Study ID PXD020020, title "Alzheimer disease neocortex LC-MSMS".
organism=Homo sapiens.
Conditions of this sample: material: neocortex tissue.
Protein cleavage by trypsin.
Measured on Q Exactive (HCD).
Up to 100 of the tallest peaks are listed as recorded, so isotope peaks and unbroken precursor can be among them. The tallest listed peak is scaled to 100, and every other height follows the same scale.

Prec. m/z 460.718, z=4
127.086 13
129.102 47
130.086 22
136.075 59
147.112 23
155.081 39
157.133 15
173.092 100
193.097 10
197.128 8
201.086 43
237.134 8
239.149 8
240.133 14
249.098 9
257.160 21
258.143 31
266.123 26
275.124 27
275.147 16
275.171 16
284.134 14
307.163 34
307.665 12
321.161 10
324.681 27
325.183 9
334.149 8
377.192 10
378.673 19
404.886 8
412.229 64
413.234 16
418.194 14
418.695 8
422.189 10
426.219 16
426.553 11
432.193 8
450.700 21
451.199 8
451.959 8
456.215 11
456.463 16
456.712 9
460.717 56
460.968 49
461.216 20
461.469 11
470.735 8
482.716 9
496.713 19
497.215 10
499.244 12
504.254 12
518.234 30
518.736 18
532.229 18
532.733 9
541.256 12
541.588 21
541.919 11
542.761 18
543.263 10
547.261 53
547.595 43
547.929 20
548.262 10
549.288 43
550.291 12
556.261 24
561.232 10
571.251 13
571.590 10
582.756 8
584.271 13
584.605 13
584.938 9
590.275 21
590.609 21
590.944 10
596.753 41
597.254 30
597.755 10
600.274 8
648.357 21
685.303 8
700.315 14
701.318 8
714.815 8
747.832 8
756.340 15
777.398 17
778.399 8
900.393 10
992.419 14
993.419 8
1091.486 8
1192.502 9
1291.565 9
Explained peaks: y1 +K = 147.11, y2 +Q = 275.17, y3 +H = 412.23, y4 +H = 549.29, y4(2+) = 275.15, y5 +V = 648.36, y5(2+) = 324.68, y6 +E = 777.40, y7(2+) +Y = 470.74, y8(2+) +G = 499.24, y9(2+) +S = 542.76, y10(2+) +D = 600.27, y13(3+) +FRH = 547.26, y14(3+) +E = 590.28, b2 +AE = 201.09, b4 +FR = 504.25, b5(2+) +H = 321.16, b6 +D = 756.34, b6(2+) = 378.67, b7(2+) +S = 422.19, b8 +G = 900.39, b8(2+) = 450.70, b9(2+) +Y = 532.23, b10 +E = 1192.50, b10(2+) = 596.75, b11 +V = 1291.57, b12(2+) +H = 714.82, y1-H2O = 129.10, y1-NH3 = 130.09, y2-H2O = 257.16, y2-NH3 = 258.14, a2 = 173.09, p-H2O(4+) = 456.22, p-NH3(4+) = 456.46, p(4+) = 460.72, internal VH = 237.13, internal HQ = 266.12, internal HH = 275.12, internal FRHD = 556.26, imm Y = 136.08, y5(2+) 13C = 325.18, y3 13C = 413.23, b8(2+) 13C = 451.20, p-NH3(4+) 13C = 456.71, p(4+) 13C = 460.97, p(4+) 13C2 = 461.22, p(4+) 13C3 = 461.47, b9(2+) 13C = 532.73, y9(2+) 13C = 543.26, y13(3+) 13C = 547.60, y13(3+) 13C2 = 547.93, y13(3+) 13C3 = 548.26, y4 13C = 550.29, y14(3+) 13C = 590.61, y14(3+) 13C2 = 590.94, b10(2+) 13C = 597.25, b10(2+) 13C2 = 597.76, y6 13C = 778.40
Top candidate: AEFRHDSGYEVHHQK
Reliability: secure, 99%
Modified residues: none
Calculated monoisotopic mass: 1838.8448 Da
Protein: Amyloid-beta precursor protein (APP, P05067)
Position in protein: 673-687
Cleavage: one end was not made by the enzyme